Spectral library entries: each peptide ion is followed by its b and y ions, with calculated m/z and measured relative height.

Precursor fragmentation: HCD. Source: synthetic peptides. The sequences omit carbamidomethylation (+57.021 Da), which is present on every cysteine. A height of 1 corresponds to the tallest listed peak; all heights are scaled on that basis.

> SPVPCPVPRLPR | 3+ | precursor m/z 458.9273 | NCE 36
    175.1190/0.06 "y1"
    185.0921/0.25 "b2"
    272.1717/0.03 "y2"
    284.1605/0.03 "b3"
    319.7085/0.04 "y5(2+)"
    385.2558/0.02 "y3"
    417.7690/0.26 "y7(2+)"
    497.7844/0.22 "y8(2+)"
    546.3108/1.00 "y9(2+)"
    595.8450/0.12 "y10(2+)"
    638.4097/0.06 "y5"
    644.3713/0.01 "y11(2+)"
    737.4781/0.01 "y6"
    834.5308/0.18 "y7"
    994.5615/0.02 "y8"

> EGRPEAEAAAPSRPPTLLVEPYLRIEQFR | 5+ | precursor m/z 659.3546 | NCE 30
    175.1190/0.01 "y1"
    187.0713/0.01 "b2"
    320.6561/0.01 "b6(2+)"
    322.1874/0.01 "y2"
    343.1725/0.01 "b3"
    385.1774/0.06 "b7(2+)"
    407.8961/0.02 "y9(3+)"
    420.6960/0.23 "b8(2+)"
    440.2252/0.01 "b4"
    450.2459/0.01 "y3"
    456.2145/0.16 "b9(2+)"
    491.7331/0.04 "b10(2+)"
    521.6278/0.01 "y12(3+)"
    562.8142/0.01 "y8(2+)"
    569.2678/0.02 "b5"
    611.3406/0.19 "y9(2+)"
    640.3049/0.05 "b6"
    657.7069/0.01 "y16(3+)"
    675.8619/0.06 "y10(2+)"
    692.3726/0.01 "y5"
    709.7406/0.01 "y17(3+)"
    725.3961/0.08 "y11(2+)"
    738.7513/0.04 "y18(3+)"
    769.3475/0.12 "b7"
    771.1022/1.00 "y19(3+)"
    781.9381/0.03 "y12(2+)"
    794.7812/0.20 "y20(3+)"
    809.4026/0.01 "b16(2+)"
    818.4603/0.15 "y21(3+)"
    838.4802/0.01 "y13(2+)"
    840.3846/0.11 "b8"
    842.1393/0.05 "y22(3+)"
    865.9446/0.01 "b17(2+)"
    885.1535/0.01 "y23(3+)"
    911.4218/0.08 "b9"
    922.4867/0.01 "b18(2+)"
    961.5578/0.01 "y7"
    982.4589/0.02 "b10"
    986.0568/0.03 "y16(2+)"

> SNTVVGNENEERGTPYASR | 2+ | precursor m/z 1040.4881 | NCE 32
    175.1190/0.62 "y1"
    202.0822/0.33 "b2"
    303.1299/0.84 "b3"
    333.1881/0.25 "y3"
    402.1983/0.26 "b4"
    518.7621/0.33 "y9(2+)"
    593.3042/1.00 "y5"
    640.3049/0.89 "y11(2+)"
    751.3734/0.62 "y7"
    761.8477/0.23 "y13(2+)"
    790.3584/0.22 "y14(2+)"
    839.8926/0.37 "y15(2+)"
    889.4268/0.34 "y16(2+)"
    1036.5171/0.25 "y9"
    1487.6721/0.32 "b14"
    1522.6881/0.31 "y13"
    1579.7096/0.18 "y14"

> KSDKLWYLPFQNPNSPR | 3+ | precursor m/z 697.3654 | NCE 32
    166.0842/0.01 "b3(2+)"
    175.1190/0.04 "y1"
    216.1343/0.02 "b2"
    272.1717/0.16 "y2"
    285.6534/0.17 "y5(2+)"
    331.1612/0.07 "b3"
    342.6748/0.01 "y6(2+)"
    359.2037/0.09 "y3"
    379.7134/0.01 "b6(2+)"
    406.7041/0.02 "y7(2+)"
    459.2562/0.11 "b4"
    461.2451/0.07 "b7(2+)"
    473.2467/0.10 "y4"
    480.2383/0.02 "y8(2+)"
    517.7871/0.10 "b8(2+)"
    528.7647/0.46 "y9(2+)"
    566.3135/0.06 "b9(2+)"
    570.2994/1.00 "y5"
    572.3402/0.13 "b5"
    585.3067/0.07 "y10(2+)"
    639.8477/0.03 "b10(2+)"
    684.3423/0.61 "y6"
    703.8770/0.02 "b11(2+)"
    758.4196/0.10 "b6"
    760.8984/0.02 "b12(2+)"
    812.4009/0.47 "y7"
    866.4463/0.01 "b14(2+)"
    921.4828/0.15 "b7"
    959.4694/0.28 "y8"
    981.4971/0.01 "y16(2+)"
    1034.5669/0.38 "b8"
    1056.5221/0.92 "y9"
    1131.6198/0.01 "b9"
    1169.6062/0.05 "y10"
    1278.6881/0.03 "b10"
    1332.6696/0.02 "y11"
    1406.7467/0.01 "b11"
    1518.7488/0.01 "y12"
    1520.7897/0.01 "b12"

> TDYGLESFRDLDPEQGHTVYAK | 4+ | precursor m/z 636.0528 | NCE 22
    147.1128/0.02 "y1"
    217.0819/0.44 "b2"
    380.1452/0.07 "b3"
    388.2085/0.01 "y7(2+)"
    437.1667/0.02 "b4"
    452.2378/0.02 "y8(2+)"
    550.2507/0.03 "b5"
    565.2855/0.23 "y10(2+)"
    621.6392/0.05 "y16(3+)"
    622.7990/0.03 "y11(2+)"
    664.6534/0.15 "y17(3+)"
    702.3481/0.08 "y18(3+)"
    706.8201/0.04 "b12(2+)"
    718.3882/0.01 "y6"
    721.3553/0.56 "y19(3+)"
    775.4097/0.02 "y7"
    775.7097/1.00 "y20(3+)"
    814.0521/0.14 "y21(3+)"
    903.4683/0.02 "y8"

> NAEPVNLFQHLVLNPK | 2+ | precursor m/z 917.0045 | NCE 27
    147.1128/0.02 "y1"
    186.0873/0.29 "b2"
    244.1656/0.35 "y2"
    315.1299/0.28 "b3"
    358.2085/0.16 "y3"
    412.1827/0.03 "b4"
    471.2926/0.09 "y4"
    511.2511/0.03 "b5"
    548.3191/0.01 "y9(2+)"
    570.3610/0.07 "y5"
    604.8611/0.01 "y10(2+)"
    625.2940/0.01 "b6"
    632.3276/0.01 "b11(2+)"
    661.8826/0.07 "y11(2+)"
    681.8619/0.01 "b12(2+)"
    683.4450/0.04 "y6"
    711.4168/0.01 "y12(2+)"
    738.3781/0.06 "b7"
    759.9432/1.00 "y13(2+)"
    795.4254/0.01 "b14(2+)"
    820.5040/0.09 "y7"
    824.4645/0.12 "y14(2+)"
    843.9517/0.01 "b15(2+)"
    859.9830/0.03 "y15(2+)"
    885.4465/0.02 "b8"
    948.5625/0.09 "y8"
    1013.5051/0.01 "b9"
    1095.6310/0.15 "y9"
    1150.5640/0.02 "b10"
    1208.7150/0.06 "y10"
    1263.6481/0.03 "b11"
    1322.7579/0.10 "y11"
    1362.7164/0.04 "b12"
    1421.8263/0.02 "y12"
    1475.8005/0.05 "b13"
    1518.8792/0.22 "y13"
    1589.8435/0.08 "b14"
    1647.9218/0.01 "y14"

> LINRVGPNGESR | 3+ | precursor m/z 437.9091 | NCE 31
    175.1190/0.07 "y1"
    227.1754/0.04 "b2"
    249.1634/0.01 "b4(2+)"
    262.1510/0.13 "y2"
    327.2083/0.01 "b6(2+)"
    330.1590/0.02 "y6(2+)"
    391.1936/0.01 "y3"
    448.2150/0.04 "y4"
    486.2545/0.03 "y9(2+)"
    497.3195/0.02 "b4"
    543.2759/1.00 "y10(2+)"
    562.2579/0.04 "y5"
    596.3879/0.01 "b5"
    599.8180/0.42 "y11(2+)"
    653.4093/0.05 "b6"
    659.3107/0.04 "y6"
    716.3322/0.05 "y7"
    815.4006/0.03 "y8"

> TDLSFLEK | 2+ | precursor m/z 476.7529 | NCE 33
    147.1128/0.43 "y1"
    217.0819/0.74 "b2"
    276.1554/0.28 "y2"
    389.2395/0.22 "y3"
    536.3079/0.27 "y4"
    623.3399/0.75 "y5"
    736.4240/1.00 "y6"
    851.4509/0.40 "y7"

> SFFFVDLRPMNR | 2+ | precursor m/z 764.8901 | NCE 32
    175.1190/0.16 "y1"
    235.1077/0.20 "b2"
    382.1761/0.19 "b3"
    393.7238/1.00 "y6(2+)"
    451.2373/0.02 "y7(2+)"
    517.2551/0.19 "y4"
    529.2446/0.05 "b4"
    555.2925/0.04 "b9(2+)"
    574.3057/0.06 "y9(2+)"
    647.8399/0.07 "y10(2+)"
    721.3741/0.03 "y11(2+)"
    743.3399/0.02 "b6"
    786.4403/0.07 "y6"
    901.4672/0.04 "y7"
    1000.5356/0.02 "y8"
    1012.5251/0.07 "b8"
    1354.6613/0.04 "b11"

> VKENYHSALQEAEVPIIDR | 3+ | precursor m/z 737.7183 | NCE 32
    175.1190/0.41 "y1"
    307.1870/0.19 "y5(2+)"
    403.2299/0.08 "y3"
    465.2274/0.09 "b8(2+)"
    516.3140/0.06 "y4"
    521.7695/0.07 "b9(2+)"
    585.7988/0.08 "b10(2+)"
    613.3668/1.00 "y5"
    650.3200/0.20 "b11(2+)"
    685.8386/0.08 "b12(2+)"
    712.4352/0.20 "y6"
    750.3599/0.15 "b13(2+)"
    771.3784/0.10 "b6"
    789.4177/0.08 "y14(2+)"
    841.4778/0.29 "y7"
    912.5149/0.27 "y8"
    929.4476/0.08 "b8"
    1041.5575/0.23 "y9"
    1042.5316/0.18 "b9"
    1169.6161/0.11 "y10"
    1499.7125/0.07 "b13"

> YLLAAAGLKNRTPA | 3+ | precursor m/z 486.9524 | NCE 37
    187.1077/0.88 "y2"
    277.1547/0.42 "b2"
    428.7536/0.44 "y8(2+)"
    444.2565/0.14 "y4"
    464.2722/0.54 "y9(2+)"
    499.7907/0.69 "y10(2+)"
    535.3093/0.96 "y11(2+)"
    558.2994/0.59 "y5"
    591.8513/0.60 "y12(2+)"
    686.3944/0.81 "y6"
    799.4785/0.31 "y7"
    856.4999/1.00 "y8"
    927.5370/0.70 "y9"
    998.5742/0.66 "y10"
    1069.6113/0.28 "y11"

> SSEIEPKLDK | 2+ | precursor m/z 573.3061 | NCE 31
    147.1128/0.12 "y1"
    175.0713/0.23 "b2"
    262.1397/0.10 "y2"
    300.6894/0.01 "y5(2+)"
    304.1139/0.40 "b3"
    375.2238/0.11 "y3"
    417.1980/0.10 "b4"
    421.7527/0.07 "y7(2+)"
    486.2740/0.13 "y8(2+)"
    503.3188/0.06 "y4"
    529.7900/0.16 "y9(2+)"
    546.2406/0.03 "b5"
    600.3715/1.00 "y5"
    729.4141/0.46 "y6"
    842.4982/0.52 "y7"
    884.4724/0.03 "b8"
    971.5408/0.26 "y8"
    999.4993/0.07 "b9"
    1058.5729/0.02 "y9"